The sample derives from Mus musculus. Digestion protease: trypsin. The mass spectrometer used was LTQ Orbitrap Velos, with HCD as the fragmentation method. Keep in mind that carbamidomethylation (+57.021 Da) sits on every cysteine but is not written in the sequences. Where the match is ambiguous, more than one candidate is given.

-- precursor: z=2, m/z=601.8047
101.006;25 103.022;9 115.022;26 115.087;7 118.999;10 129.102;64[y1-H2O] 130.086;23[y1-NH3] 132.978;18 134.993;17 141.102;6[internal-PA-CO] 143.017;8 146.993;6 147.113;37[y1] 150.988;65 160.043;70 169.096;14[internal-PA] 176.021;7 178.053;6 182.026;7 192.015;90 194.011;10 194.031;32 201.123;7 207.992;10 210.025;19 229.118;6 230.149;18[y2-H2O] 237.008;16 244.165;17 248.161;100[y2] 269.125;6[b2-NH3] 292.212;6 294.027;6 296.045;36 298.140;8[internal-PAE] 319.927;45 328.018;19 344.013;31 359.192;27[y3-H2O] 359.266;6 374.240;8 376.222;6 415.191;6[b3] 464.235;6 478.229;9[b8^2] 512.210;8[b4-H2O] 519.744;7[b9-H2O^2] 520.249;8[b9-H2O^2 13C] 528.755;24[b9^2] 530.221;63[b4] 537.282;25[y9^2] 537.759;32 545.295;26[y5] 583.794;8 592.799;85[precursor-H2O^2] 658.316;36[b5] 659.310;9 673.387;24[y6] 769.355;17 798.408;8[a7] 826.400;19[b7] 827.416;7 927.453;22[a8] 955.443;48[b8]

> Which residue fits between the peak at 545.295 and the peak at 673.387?
Taking the difference yields 128.092, in agreement with lysine (K), residue mass 128.095.

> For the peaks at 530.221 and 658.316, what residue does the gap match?
The observed gap, 128.095, agrees with the residue mass of lysine (K), 128.095.

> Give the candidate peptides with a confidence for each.
EREDKPAETK - 0.99

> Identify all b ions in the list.
b3, b4, b5, b7, b8 and b9.